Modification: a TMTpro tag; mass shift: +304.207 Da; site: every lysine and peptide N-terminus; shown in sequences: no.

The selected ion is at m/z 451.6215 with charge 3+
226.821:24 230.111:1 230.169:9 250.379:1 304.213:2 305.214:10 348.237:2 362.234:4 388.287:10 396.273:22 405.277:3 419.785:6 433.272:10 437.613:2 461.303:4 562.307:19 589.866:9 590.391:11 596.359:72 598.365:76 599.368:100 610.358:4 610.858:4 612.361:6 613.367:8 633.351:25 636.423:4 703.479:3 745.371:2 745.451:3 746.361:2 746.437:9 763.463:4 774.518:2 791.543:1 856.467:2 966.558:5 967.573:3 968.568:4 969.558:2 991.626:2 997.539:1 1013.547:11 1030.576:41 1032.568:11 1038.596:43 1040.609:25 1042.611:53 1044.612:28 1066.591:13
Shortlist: {"GAEAIKR": 0.60, "GAEALKR": 0.35}
Leucine and isoleucine cannot be told apart here.
Observed mass: 1351.843 Da
Fragment ions under the best match: b4 (633.351), y4++ (396.273), b3 (562.307), y2-NH3 (590.391), b2 (433.272), whole tag (305.214), b6++ (589.866), b5 (746.437), b1 (362.234), a2 (405.277), y3-NH3 (703.479), y4-NH3 (774.518), y2++ (304.213), y6 (991.626), y4 (791.543)

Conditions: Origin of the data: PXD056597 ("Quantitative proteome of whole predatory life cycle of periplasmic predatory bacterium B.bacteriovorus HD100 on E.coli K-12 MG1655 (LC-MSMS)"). The sample was prepared from Bdellovibrio bacteriovorus HD100. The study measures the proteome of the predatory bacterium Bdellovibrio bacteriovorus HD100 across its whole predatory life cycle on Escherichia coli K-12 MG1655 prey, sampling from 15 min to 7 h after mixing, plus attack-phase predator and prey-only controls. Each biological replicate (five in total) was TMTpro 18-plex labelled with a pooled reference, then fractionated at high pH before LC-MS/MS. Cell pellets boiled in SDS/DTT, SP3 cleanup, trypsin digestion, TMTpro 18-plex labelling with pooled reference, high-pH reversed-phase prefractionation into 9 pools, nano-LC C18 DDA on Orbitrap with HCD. Conditions of this sample: strain: HD100 and K-12 MG1655; material: cell pellet; genotype: wild type; medium: Ca/HEPES buffer. Proteins were subjected to digestion with trypsin. What were the spectra measured on? Orbitrap Fusion Lumos.